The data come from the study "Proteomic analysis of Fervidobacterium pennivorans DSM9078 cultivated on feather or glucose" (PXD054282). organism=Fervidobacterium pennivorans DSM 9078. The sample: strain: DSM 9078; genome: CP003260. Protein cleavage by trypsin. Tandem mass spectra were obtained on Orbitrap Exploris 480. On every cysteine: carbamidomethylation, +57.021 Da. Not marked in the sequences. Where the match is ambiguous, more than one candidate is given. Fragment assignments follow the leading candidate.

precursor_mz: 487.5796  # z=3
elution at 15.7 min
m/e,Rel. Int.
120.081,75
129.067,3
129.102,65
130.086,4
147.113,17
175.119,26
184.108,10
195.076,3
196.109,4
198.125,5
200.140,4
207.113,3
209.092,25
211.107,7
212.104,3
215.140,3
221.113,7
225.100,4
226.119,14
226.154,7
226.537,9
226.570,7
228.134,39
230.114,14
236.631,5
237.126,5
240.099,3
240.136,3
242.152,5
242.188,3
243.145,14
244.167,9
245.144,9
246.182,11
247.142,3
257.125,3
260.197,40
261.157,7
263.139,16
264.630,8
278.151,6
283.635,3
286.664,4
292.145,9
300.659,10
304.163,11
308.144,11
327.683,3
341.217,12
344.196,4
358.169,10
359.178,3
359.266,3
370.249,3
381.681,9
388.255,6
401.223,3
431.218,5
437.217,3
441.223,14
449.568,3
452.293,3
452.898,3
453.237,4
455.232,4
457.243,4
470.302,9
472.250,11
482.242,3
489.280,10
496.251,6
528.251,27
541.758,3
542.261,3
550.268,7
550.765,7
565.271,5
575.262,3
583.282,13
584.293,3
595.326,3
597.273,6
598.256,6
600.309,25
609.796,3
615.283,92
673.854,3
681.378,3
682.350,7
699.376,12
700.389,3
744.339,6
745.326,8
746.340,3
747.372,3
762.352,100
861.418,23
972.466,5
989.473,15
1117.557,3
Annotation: y1 175.119 | y2 304.163 | y3 441.223 | y3^2 221.113 | y4 528.251 | y4^2 264.630 | y5 615.283 | y5^2 308.144 | y6 762.352 | y6^2 381.681 | y7 861.418 | y7^2 431.218 | y8 989.473 | y9 1117.557 | y10^2 609.796 | y11^2 673.854 | y11^3 449.568 | b2 243.145 | b3 344.196 | b4 472.250 | b4^2 236.631 | b5 600.309 | b5^2 300.659 | b6 699.376 | y5-18 597.273 | y5-17 598.256 | y6-18 744.339 | y6-17 745.326 | y8-17 972.466 | y9-18^2 550.268 | y9-17^2 550.765 | b2-17 226.119 | b4-17 455.232 | b5-17 583.282 | b5-17^2 292.145 | b6-18 681.378 | b6-17 682.350 | int. QV-28 200.140 | int. TQ-18 212.104 | int. SH 225.100 | int. QV 228.134 | int. TQ 230.114 | int. VF 247.142 | int. QQ 257.125 | int. TQQ 358.169 | int. TQQV 457.243 | immonium F 120.081
Call: NKTQQVFSSHER 99%
Modified residues: none
Formula: C61H97N21O21
Calculated mass: 1459.7168 Da
Mass error: +0.1 ppm
Source protein: Mismatch repair ATPase (MutS family) (Ferpe_0544, H9UAY9)
Organism: Fervidobacterium pennivorans